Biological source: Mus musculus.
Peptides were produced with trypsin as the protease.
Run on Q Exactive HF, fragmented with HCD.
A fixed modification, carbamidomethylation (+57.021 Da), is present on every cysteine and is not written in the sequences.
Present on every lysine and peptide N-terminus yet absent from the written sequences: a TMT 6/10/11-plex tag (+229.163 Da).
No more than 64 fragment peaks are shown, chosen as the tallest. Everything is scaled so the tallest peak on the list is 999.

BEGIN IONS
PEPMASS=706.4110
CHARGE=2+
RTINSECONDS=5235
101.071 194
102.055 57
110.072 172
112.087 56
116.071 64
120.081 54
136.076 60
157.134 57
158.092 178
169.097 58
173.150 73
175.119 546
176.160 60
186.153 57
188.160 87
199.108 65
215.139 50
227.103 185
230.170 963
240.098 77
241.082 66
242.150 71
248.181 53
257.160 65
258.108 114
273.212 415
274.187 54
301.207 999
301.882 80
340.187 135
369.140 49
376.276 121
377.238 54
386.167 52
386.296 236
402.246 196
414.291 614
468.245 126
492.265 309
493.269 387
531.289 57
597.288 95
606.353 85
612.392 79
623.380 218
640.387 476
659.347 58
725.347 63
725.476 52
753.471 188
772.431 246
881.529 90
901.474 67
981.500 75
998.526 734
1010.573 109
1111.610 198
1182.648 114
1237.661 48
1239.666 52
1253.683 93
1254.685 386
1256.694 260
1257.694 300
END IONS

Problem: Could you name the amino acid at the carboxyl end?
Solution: R, that is, arginine.

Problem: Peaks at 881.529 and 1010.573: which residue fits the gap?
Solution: The two peaks differ by 129.044; this matches glutamate (E), residue mass 129.043.

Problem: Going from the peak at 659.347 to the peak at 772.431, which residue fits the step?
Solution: The residue matching the gap of 113.084 is leucine or isoleucine (L/I), residue mass 113.084.

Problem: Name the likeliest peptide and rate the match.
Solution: ALPELQEQVR
Assignment confidence: firm

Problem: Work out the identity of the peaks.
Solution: 101.071 imm. Q, 102.055 imm. E, 112.087 imm. R-NH3, 158.092 y1-NH3, 175.119 y1, 199.108 internal-PE-CO, 227.103 internal-PE, 230.170 intact tag, 240.098 internal-QE-H2O, 242.150 internal-LQ, 257.160 y2-NH3, 258.108 internal-QE, 273.212 a1, 274.187 y2, 301.207 b1, 340.187 internal-LPE, 386.167 internal-QEQ, 386.296 a2, 402.246 y3, 414.291 b2, 468.245 internal-PELQ, 531.289 y4, 597.288 internal-PELQE, 612.392 a4, 640.387 b4, 659.347 y5, 725.347 internal-PELQEQ, 725.476 a5, 753.471 b5, 772.431 y6, 881.529 b6, 901.474 y7, 981.500 y8-NH3, 998.526 y8, 1010.573 b7, 1111.610 y9